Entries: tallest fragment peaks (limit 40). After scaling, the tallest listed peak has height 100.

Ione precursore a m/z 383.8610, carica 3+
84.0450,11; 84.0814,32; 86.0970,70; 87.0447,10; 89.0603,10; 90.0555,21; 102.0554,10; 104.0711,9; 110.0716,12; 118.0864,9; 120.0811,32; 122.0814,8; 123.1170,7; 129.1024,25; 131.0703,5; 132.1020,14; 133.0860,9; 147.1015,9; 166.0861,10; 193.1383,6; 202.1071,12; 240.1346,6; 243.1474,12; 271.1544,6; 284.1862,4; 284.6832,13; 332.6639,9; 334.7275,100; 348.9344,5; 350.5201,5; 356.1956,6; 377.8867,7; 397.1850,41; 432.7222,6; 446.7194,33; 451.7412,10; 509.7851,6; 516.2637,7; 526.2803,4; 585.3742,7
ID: HEFLHEVPAA (confidence 85%)
Molecular formula: C53H76N14O15; Theoretical neutral mass: 1148.5615 Da; Precursor error: -0.2 ppm; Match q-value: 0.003; Source protein: Vacuolar protein sorting-associated protein 16 homolog (VPS16, Q9H269); Location: 324-333; Neutral mass: 1148.561 Da; Residues the ladder does not order: H1-H5, P8-A9
Identified fragments: Imm-E-H2O at 84.0450; Imm-L/I at 86.0970; y1 at 90.0555; Imm-E at 102.0554; Imm-H at 110.0716; Imm-F at 120.0811; y3-H2O at 240.1346; b5++ at 332.6639; b6++ at 397.1850; b7++ at 446.7194

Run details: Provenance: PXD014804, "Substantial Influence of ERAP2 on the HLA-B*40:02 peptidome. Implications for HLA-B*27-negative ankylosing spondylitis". The sample originates from Homo sapiens. No enzymatic digestion preceded the measurement of these peptides. Precursors were fragmented using HCD; instrument: Q Exactive.